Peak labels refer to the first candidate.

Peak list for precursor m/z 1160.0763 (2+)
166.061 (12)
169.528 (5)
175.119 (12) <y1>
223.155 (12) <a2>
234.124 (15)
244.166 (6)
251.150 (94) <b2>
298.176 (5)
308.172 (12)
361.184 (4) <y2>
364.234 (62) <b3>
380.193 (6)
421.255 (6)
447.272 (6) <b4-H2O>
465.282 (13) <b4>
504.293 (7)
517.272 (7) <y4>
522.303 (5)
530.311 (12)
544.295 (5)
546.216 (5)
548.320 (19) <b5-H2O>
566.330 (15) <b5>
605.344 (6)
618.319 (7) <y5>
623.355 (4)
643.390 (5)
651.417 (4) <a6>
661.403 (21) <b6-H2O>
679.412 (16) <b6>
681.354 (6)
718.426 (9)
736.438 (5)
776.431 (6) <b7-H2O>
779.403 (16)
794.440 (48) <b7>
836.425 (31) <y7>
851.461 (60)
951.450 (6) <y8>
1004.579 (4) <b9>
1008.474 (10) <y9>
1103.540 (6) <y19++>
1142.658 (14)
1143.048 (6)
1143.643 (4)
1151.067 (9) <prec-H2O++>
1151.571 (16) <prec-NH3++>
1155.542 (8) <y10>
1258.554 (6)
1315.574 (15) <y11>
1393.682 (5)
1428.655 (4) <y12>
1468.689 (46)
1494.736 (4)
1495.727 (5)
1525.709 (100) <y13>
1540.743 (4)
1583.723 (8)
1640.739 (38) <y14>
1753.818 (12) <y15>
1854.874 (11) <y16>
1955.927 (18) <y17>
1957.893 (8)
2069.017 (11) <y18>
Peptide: LHLTTIDPIC[Carbamidomethyl]FGDAFTGVE[Carbamidomethyl]R 90%
Theoretical neutral mass: 2318.1365 Da | Precursor mass error: +0.7 ppm | Explained intensity: 67% | Cleavages seen: 17 of 19 | Measured neutral mass: 2318.138 Da | Residues the ladder does not order: A14-F15, G17-V18

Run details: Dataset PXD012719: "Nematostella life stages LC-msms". The specimen is from Nematostella vectensis. Enzymatic digestion was performed using trypsin. Fragmentation by HCD; spectra measured on Q Exactive.